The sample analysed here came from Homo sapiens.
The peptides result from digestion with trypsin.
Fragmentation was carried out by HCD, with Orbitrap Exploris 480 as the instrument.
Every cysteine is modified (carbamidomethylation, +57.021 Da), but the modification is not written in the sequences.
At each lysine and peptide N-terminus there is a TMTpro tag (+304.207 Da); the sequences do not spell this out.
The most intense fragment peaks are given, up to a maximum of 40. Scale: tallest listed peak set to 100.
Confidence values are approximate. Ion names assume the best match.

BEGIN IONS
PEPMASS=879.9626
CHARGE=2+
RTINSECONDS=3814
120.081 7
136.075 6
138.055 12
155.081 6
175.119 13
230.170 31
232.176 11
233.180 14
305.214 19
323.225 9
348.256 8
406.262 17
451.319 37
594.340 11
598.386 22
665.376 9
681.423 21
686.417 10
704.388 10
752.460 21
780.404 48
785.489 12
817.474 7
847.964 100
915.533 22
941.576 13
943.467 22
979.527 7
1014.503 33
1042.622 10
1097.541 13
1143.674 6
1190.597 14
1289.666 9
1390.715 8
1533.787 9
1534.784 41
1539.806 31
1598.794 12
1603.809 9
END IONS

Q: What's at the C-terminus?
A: K = lysine.

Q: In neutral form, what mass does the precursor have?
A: 1757.911 Da, from (m/z − 1.00728) × 2.

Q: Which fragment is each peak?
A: 120.081 -> immonium F, 136.075 -> immonium Y, 305.214 -> cleaved tag, 406.262 -> b1, 451.319 -> y1, 594.340 -> b3, 598.386 -> y2, 665.376 -> b4, 681.423 -> y3-CH4SO, 752.460 -> y4-CH4SO, 780.404 -> b5, 847.964 -> prec-CH4SO++, 943.467 -> b6, 979.527 -> y5, 1014.503 -> b7, 1097.541 -> b8-CH4SO, 1289.666 -> y9-CH4SO

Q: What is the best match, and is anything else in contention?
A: TSTADYAM(ox)FK (99%)

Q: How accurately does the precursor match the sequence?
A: The error is -2.8 ppm relative to the theoretical m/z of 879.9650.

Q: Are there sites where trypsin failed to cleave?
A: Count: 0.

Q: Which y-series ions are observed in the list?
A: y1, y2 and y5.

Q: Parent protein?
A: Fibrinogen gamma chain (FGG, P02679), residues 283 to 292.